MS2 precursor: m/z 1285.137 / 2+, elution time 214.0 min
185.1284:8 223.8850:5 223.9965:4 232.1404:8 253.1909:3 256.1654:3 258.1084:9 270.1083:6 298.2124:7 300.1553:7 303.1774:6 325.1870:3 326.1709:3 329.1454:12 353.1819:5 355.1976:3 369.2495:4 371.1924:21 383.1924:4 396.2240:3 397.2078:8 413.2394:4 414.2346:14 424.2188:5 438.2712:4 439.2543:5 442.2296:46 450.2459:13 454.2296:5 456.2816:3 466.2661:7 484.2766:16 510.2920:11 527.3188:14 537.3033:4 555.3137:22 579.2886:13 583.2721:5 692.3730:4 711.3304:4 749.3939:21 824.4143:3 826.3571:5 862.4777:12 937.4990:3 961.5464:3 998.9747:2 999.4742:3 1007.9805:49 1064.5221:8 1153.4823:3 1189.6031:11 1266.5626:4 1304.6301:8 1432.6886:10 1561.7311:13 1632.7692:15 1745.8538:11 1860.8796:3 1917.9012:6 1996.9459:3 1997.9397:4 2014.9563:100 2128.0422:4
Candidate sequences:
#1 LAADALPGDLAEQDC(+125.05)VLGLEFAGR 99%
Modified residues: N-ethylmaleimide on C15 | Molecular formula: C112H177N29O38S | Monoisotopic mass: 2568.2530 Da | Explained intensity: 85% | Cleavages seen: 21 of 23 | Neutral mass: 2568.259 Da
Peak identities: y2 at 232.1404, y3 at 303.1774, y4 at 450.2459, y5 at 579.2886, y6 at 692.3730, y7 at 749.3939, y8 at 862.4777, y9 at 961.5464, y10 at 1189.6031, y11 at 1304.6301, y12 at 1432.6886, y13 at 1561.7311, y14 at 1632.7692, y15 at 1745.8538, y16 at 1860.8796, y17 at 1917.9012, y18 at 2014.9563, y18(2+) at 1007.9805, y19 at 2128.0422, y19(2+) at 1064.5221, b2 at 185.1284, b3 at 256.1654, b4 at 371.1924, b5 at 442.2296, b6 at 555.3137, b9 at 824.4143, b10 at 937.4990, y18-18 at 1996.9459, y18-17 at 1997.9397, y18-18(2+) at 998.9747, y18-17(2+) at 999.4742, b4-18 at 353.1819, b5-18 at 424.2188, b6-18 at 537.3033, a5 at 414.2346, a6 at 527.3188, int(EQ) at 258.1084, int(PGD) at 270.1083, int(DAL) at 300.1553, int(AEQ) at 329.1454, int(LPGD) at 383.1924, int(DALP) at 397.2078, int(LGLE) at 413.2394, int(PGDLA) at 454.2296, int(PGDLAE) at 583.2721

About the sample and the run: This sample is of Drosophila melanogaster origin. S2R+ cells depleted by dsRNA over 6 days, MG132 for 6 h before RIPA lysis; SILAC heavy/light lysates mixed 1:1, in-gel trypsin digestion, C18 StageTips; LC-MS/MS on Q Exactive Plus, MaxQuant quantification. The sample: strain: S2R+; material: cells; genotype: control knockdown (lacZ dsRNA). Proteins were cut into peptides with trypsin. How were the spectra acquired? On Q Exactive Plus, using HCD.